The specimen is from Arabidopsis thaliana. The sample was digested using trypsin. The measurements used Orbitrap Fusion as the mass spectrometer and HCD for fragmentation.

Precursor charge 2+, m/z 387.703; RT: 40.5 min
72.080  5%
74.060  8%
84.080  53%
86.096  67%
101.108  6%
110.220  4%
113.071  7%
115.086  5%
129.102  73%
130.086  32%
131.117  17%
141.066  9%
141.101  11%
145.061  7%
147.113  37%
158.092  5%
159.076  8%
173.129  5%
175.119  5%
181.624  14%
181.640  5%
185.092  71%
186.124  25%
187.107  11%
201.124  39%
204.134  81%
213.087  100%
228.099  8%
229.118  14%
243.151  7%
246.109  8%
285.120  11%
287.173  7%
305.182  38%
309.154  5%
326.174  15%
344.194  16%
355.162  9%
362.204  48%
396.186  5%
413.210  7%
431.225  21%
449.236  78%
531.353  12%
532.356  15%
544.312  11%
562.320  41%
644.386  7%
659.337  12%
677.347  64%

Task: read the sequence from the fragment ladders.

The precursor ion at m/z 387.703 carries charge 2+, so its neutral mass is 773.391 Da.

y series, read from the C-terminus, beginning at water plus a proton (19.018):
y1 147.113: +128.095 = K
y2 204.134: +57.021 = G
y3 305.182: +101.048 = T
y4 362.204: +57.022 = G
y5 449.236: +87.032 = S
y6 562.320: +113.084 = L/I
y7 677.347: +115.027 = D
Interval from the last y ion to the full peptide (MH+): 97.05 = P

b-ion ladder, read starting at the N-terminus, from a single proton (1.007):
b2 213.087: +212.080 = a gap that may be D + P (this step gives no order)
b3 326.174: +113.087 = L/I

PDLSGTGK matches; calculated mass 773.392 Da. Note that the steps do not separate L from I.

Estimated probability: 0.99
Peaks accounted for:
immonium T	74.060
immonium K-NH3	84.080
immonium L/I	86.096
immonium K	101.108
y1-H2O+	129.102
y1-NH3+	130.086
int. GT-H2O	141.066
int. SG	145.061
y1+	147.113
int. GT	159.076
int. LS-CO	173.129
a2+	185.092
y2-H2O+	186.124
y2-NH3+	187.107
int. LS	201.124
y2+	204.134
b2+	213.087
int. SGT-H2O	228.099
int. DL	229.118
int. SGT	246.109
y3-H2O+	287.173
y3+	305.182
b3+	326.174
y4-H2O+	344.194
y4+	362.204
y5-H2O+	431.225
y5+	449.236
y6-H2O+	544.312
y6+	562.320
y7-H2O+	659.337
y7+	677.347